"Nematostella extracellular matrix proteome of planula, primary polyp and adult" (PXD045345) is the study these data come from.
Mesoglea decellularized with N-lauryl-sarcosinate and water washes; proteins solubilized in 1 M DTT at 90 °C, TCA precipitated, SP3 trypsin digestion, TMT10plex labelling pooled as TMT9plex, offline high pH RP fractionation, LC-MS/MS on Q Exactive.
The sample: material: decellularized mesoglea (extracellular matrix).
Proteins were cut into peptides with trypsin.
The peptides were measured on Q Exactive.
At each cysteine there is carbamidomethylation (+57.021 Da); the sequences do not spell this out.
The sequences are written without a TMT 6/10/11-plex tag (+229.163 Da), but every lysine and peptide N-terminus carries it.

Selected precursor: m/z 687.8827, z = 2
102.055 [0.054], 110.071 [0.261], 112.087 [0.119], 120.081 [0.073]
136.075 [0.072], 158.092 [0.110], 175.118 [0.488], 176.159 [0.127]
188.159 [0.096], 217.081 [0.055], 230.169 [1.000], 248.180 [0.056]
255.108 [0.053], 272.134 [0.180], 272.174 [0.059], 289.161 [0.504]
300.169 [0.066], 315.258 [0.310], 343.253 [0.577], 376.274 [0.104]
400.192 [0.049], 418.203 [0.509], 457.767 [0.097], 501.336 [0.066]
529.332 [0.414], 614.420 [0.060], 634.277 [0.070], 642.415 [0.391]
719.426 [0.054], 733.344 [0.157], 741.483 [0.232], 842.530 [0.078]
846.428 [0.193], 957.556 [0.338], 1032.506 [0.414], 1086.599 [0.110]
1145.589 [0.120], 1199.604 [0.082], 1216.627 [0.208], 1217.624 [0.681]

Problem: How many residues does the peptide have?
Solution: Its length is 9 residues.

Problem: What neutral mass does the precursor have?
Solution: Take the m/z, subtract 1.00728, multiply what remains by 2, and you get 1373.751 Da.

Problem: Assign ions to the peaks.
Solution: y1 +R at 175.118 | y2 +N at 289.161 | y3 +E at 418.203 | y5 +TD at 634.277 | y6 +V at 733.344 | y7 +I at 846.428 | y8 +W at 1032.506 | b1 +L at 343.253 | b2 +W at 529.332 | b3 +I at 642.415 | b4 +V at 741.483 | b5 +T at 842.530 | b6 +D at 957.556 | b7 +E at 1086.599 | y1-NH3 at 158.092 | y2-NH3 at 272.134 | y3-H2O at 400.192 | a1 at 315.258 | a2 at 501.336 | a3 at 614.420 | int(TD) at 217.081 | int(WI-CO) at 272.174 | int(WI) at 300.169 | imm E at 102.055 | imm R-NH3 at 112.087 | cleaved tag at 230.169

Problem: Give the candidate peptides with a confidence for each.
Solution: {"LWIVTDENR": "99%"}

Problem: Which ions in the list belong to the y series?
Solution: y1, y2, y3, y5, y6, y7 and y8.